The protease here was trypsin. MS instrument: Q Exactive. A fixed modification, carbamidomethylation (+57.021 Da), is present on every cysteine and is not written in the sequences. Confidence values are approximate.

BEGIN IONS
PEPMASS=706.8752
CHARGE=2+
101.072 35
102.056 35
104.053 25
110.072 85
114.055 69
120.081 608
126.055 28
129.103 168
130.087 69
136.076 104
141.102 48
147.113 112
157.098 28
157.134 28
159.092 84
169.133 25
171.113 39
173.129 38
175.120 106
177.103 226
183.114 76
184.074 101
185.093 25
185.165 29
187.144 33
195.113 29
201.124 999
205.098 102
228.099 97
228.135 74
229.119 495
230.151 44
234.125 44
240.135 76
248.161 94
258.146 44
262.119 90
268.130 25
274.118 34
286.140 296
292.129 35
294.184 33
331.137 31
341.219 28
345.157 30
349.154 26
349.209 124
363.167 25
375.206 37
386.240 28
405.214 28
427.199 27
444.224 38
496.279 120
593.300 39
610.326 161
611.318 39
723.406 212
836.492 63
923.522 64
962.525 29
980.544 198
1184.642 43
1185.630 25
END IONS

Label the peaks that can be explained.
ion	m/z
y1+ +K	147.113
y2+ +T	248.161
y3+ +T	349.209
y4+ +F	496.279
y5+ +N	610.326
y6+ +L	723.406
y7+ +I	836.492
y8+ +S	923.522
y9+ +G	980.544
y11+ +GF	1184.642
b2+ +DL	229.119
b3+ +G	286.140
y1-H2O+	129.103
y1-NH3+	130.087
y2-H2O+	230.151
y5-NH3+	593.300
y9-H2O+	962.525
b3-H2O+	268.130
a2+	201.124
a3+	258.146
int(LG)	171.113
int(GF-CO)	177.103
int(GF)	205.098
int(LN)	228.135
int(NF-CO)	234.125
int(NF)	262.119
int(FGS-H2O)	274.118
int(FGS)	292.129
int(ILN)	341.219
int(NFT-H2O)	345.157
int(GFGS)	349.154
int(NFT)	363.167
int(LNF)	375.206
int(FGSI)	405.214
imm. F	120.081

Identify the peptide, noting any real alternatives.
#1 DLGFGSILNFTTK [99%]

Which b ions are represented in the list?
b2 and b3.

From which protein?
1,3-beta-glucan synthase (do, Q7S0A7), residues 1300 to 1312.

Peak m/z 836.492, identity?
m/z: 836.492 | Ion: y7+ | Description: the last 7 residues (ILNFTTK), charge 1+

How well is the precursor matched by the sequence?
Using the theoretical m/z of 706.8746, one obtains an error of +0.8 ppm.